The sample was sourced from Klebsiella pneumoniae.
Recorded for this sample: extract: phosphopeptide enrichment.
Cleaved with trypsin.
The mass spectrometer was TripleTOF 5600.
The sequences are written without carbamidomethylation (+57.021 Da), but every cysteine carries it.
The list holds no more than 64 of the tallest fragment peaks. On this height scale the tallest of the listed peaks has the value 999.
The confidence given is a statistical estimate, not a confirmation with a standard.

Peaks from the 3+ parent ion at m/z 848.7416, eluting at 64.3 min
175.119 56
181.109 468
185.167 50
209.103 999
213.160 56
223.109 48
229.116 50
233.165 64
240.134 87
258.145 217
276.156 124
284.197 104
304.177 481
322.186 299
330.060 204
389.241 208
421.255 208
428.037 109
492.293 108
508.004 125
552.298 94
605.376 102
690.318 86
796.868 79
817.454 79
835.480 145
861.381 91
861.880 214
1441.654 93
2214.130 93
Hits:
#1 HAIVAITEHMCDVDELASYIEK (confident)
Molecular formula: C110H174N28O37S2; Calculated mass: 2543.2036 Da; Error: -0.3 ppm; Cleavages seen: 11 of 21; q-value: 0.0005; Species: Klebsiella pneumoniae; Observed mass: 2543.203 Da; Residues the ladder does not order: H1-A2, T7-M10, C11-D14, L16-S18, E21-K22
Ions assigned: 276.16: y2, 389.24: y3, 552.30: y4, 1441.65: y12, 209.10: b2, 322.19: b3, 421.26: b4, 492.29: b5, 605.38: b6, 796.87: b14^2, 861.38: b15^2, 258.15: y2-H2O, 304.18: b3-H2O, 817.45: b8-H2O, 181.11: a2, 185.17: internal IV-CO, 213.16: internal IV, 284.20: internal AIV